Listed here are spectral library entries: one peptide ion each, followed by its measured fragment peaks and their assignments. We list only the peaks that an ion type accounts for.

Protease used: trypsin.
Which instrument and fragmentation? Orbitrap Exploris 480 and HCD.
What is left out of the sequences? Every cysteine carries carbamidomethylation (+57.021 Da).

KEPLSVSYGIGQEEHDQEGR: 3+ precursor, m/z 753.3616
    m/z 110.0712, intensità 21 (imm. H)
    m/z 136.0757, intensità 18 (imm. Y)
    m/z 159.1128, intensità 9 (internal SV-28)
    m/z 175.1188, intensità 11 (y1)
    m/z 183.1492, intensità 71 (internal PL-28)
    m/z 186.0873, intensità 5 (internal GQ)
    m/z 187.1078, intensità 9 (internal SV)
    m/z 211.1442, intensità 39 (internal PL)
    m/z 232.1407, intensità 33 (y2)
    m/z 240.1345, intensità 91 (b2-18)
    m/z 241.1191, intensità 9 (b2-17)
    m/z 258.1453, intensità 29 (b2)
    m/z 274.1403, intensità 8 (internal SVS)
    m/z 280.1659, intensità 19 (internal PLS-18)
    m/z 298.1763, intensità 38 (internal PLS)
    m/z 308.1245, intensità 11 (internal SYG)
    m/z 361.1825, intensità 14 (y3)
    m/z 371.1677, intensità 14 (y6^2+)
    m/z 391.1983, intensità 11 (internal YGIG)
    m/z 397.2439, intensità 12 (internal PLSV)
    m/z 468.2823, intensità 7 (b4)
    m/z 484.2751, intensità 9 (internal PLSVS)
    m/z 489.2414, intensità 45 (y4)
    m/z 491.2069, intensità 5 (y8-18^2+)
    m/z 500.2087, intensità 5 (y8^2+)
    m/z 592.7496, intensità 42 (y10^2+)
    m/z 604.2685, intensità 42 (y5)
    m/z 649.2916, intensità 12 (y11^2+)
    m/z 667.6487, intensità 29 (y18^3+)
    m/z 677.8022, intensità 49 (y12^2+)
    m/z 741.3281, intensità 48 (y6)
    m/z 741.4130, intensità 6 (b7)
    m/z 747.6891, intensità 5 (precursor-17^3+)
    m/z 750.8243, intensità 8 (y13-17^2+)
    m/z 759.3345, intensità 38 (y13^2+)
    m/z 793.8450, intensità 10 (y14-18^2+)
    m/z 794.3397, intensità 14 (y14-17^2+)
    m/z 802.8500, intensità 75 (y14^2+)
    m/z 852.3811, intensità 24 (y15^2+)
    m/z 870.3699, intensità 34 (y7)
    m/z 886.8918, intensità 10 (y16-18^2+)
    m/z 895.9000, intensità 82 (y16^2+)
    m/z 943.9378, intensità 6 (y17-17^2+)
    m/z 952.4434, intensità 23 (y17^2+)
    m/z 961.4995, intensità 16 (b9)
    m/z 991.9630, intensità 12 (y18-18^2+)
    m/z 999.4138, intensità 38 (y8)
    m/z 1000.9689, intensità 77 (y18^2+)
    m/z 1056.4789, intensità 7 (y19-18^2+)
    m/z 1074.5792, intensità 8 (b10)
    m/z 1110.4481, intensità 6 (y9-17)
    m/z 1127.4694, intensità 16 (y9)
    m/z 1167.4623, intensità 8 (y10-17)
    m/z 1184.4924, intensità 100 (y10)
    m/z 1297.5768, intensità 14 (y11)
    m/z 1354.5989, intensità 46 (y12)
    m/z 1517.6588, intensità 16 (y13)
    m/z 1604.6923, intensità 29 (y14)
Reliability: near certain, 99%

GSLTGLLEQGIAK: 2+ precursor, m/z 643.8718
    m/z 129.1022, intensità 100 (y1-18)
    m/z 130.0863, intensità 65 (y1-17)
    m/z 147.1128, intensità 39 (y1)
    m/z 201.1235, intensità 60 (y2-17)
    m/z 218.1505, intensità 25 (y2)
    m/z 240.1346, intensità 39 (b3-18)
    m/z 341.1824, intensità 12 (b4-18)
    m/z 359.1936, intensità 16 (b4)
    m/z 388.2556, intensità 26 (y4)
    m/z 516.3138, intensità 23 (y5)
    m/z 758.4451, intensità 64 (y7)
    m/z 871.5275, intensità 22 (y8)
    m/z 928.5463, intensità 75 (y9)
    m/z 1029.5925, intensità 41 (y10)
Reliability: near certain, 99%